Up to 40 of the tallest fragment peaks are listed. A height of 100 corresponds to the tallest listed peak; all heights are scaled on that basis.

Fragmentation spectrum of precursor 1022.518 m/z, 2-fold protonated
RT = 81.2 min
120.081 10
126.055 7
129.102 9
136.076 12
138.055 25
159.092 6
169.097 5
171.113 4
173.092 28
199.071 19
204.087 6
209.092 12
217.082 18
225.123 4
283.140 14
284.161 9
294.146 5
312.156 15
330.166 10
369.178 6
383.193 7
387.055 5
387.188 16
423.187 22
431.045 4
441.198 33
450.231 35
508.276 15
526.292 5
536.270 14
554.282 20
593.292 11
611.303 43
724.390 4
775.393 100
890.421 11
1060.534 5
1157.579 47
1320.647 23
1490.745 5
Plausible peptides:
1) [-17.0265]-QISELGIYPAVDPLDSTSR	99%
Mods: cyclisation to pyroglutamate on the N-terminus; Monoisotopic mass: 2043.0161 Da; Matched intensity: 77%; Backbone bonds with an ion: 11 of 18; Order taken from the database: Q1-I2, A10-V11, P13-D15, S16-R19
Interpreted peaks: imm(Y) 136.076, int(PA) 169.097, int(LG) 171.113, int(SE-H2O) 199.071, int(SE) 217.082, b2 225.123, a3 284.161, b3-H2O 294.146, b3 312.156, int(ISE) 330.166, int(PAVD) 383.193, int(SELG) 387.188, b4-H2O 423.187, b4 441.198, y4 450.231, b5-H2O 536.270, b5 554.282, b6-H2O 593.292, b6 611.303, b7 724.390, y7 775.393, y8 890.421, y10 1060.534, y11 1157.579, y12 1320.647, y14 1490.745

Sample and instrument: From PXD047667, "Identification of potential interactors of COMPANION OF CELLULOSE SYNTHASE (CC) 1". Derived from Arabidopsis thaliana. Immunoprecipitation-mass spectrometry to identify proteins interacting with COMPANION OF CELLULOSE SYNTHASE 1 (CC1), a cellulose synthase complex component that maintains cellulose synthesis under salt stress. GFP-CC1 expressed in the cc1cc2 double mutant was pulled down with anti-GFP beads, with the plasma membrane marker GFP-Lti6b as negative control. Conditions of this sample: material: seedlings; time: 10 days growth; medium: liquid half-strength Murashige and Skoog with 1% sucrose; extract: microsomal fraction, anti-GFP immunoprecipitation. Digest: trypsin. Instrument and fragmentation method: Q Exactive HF, HCD.